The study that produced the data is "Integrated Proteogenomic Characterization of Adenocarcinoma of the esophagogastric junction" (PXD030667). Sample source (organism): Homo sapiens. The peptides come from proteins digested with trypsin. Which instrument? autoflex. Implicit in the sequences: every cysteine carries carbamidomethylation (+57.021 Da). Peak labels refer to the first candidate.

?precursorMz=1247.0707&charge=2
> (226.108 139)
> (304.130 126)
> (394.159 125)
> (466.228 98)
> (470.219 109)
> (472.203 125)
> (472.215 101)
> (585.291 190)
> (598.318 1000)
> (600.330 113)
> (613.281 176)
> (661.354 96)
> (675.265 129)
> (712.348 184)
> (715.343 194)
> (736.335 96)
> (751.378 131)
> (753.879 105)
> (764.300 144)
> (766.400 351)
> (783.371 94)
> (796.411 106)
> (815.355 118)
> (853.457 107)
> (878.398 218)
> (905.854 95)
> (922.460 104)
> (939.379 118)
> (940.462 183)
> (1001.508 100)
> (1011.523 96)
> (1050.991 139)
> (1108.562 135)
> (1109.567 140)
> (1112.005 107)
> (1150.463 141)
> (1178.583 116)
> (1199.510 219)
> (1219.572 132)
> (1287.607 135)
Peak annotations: 394.159 b3; 598.318 y5; 613.281 internal PSDAIE; 675.265 b6-H2O; 764.300 b7; 766.400 y7; 853.457 y8; 922.460 y9-H2O; 940.462 y9; 1001.508 y20-H3PO4^2+; 1011.523 y10; 1108.562 y11; 1109.567 y11 13C; 1287.607 b12-H3PO4
Shortlist:
- YETPSDAIEVIS[Phospho]PASSPAPPQEK (85%)
Theoretical neutral mass: 2492.1360 Da | Precursor error: -3.7 ppm | Share of listed intensity explained: 46% | Bonds covered: 8 of 22 | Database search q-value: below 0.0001 | Source protein: Nuclear receptor corepressor 1 (NCOR1, O75376) | Location: 1966-1988 | Organism: Homo sapiens | Observed mass: 2492.127 Da